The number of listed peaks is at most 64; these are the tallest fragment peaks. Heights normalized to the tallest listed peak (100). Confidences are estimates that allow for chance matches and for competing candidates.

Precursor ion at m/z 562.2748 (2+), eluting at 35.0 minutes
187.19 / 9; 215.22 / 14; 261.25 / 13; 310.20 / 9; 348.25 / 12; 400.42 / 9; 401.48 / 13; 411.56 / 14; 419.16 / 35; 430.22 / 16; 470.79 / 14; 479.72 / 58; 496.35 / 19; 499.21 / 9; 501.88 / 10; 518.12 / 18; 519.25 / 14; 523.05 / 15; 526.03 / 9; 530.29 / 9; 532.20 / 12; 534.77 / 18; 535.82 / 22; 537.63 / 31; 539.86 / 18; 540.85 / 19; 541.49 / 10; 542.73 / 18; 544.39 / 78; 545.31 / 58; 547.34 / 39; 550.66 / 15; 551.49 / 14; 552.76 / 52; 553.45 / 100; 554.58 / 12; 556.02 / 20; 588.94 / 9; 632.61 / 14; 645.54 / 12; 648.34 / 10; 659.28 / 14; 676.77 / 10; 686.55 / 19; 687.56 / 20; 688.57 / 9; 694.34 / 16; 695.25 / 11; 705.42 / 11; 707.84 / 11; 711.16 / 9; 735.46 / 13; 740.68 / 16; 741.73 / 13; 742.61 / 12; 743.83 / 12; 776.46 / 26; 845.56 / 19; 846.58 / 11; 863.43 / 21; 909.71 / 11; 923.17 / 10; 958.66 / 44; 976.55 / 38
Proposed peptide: TLSSSTQASLE [weak] or TLSSSTQASIE [weak]
Mass alone cannot separate the I and L versions.
Identified fragments (best match): 187.19 a2, 215.22 b2, 261.25 y2, 348.25 y3, 419.16 y4, 530.29 y5-NH3, 547.34 y5, 553.45 precursor-H2O++, 648.34 y6, 705.42 b7, 735.46 y7, 776.46 b8, 863.43 b9, 976.55 b10

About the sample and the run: Biological source: Homo sapiens. Proteolysis: trypsin. Instrument used: LTQ Orbitrap Velos. Fragmentation used: CID. Low-resolution MS/MS; allow 0.5 m/z on fragment masses.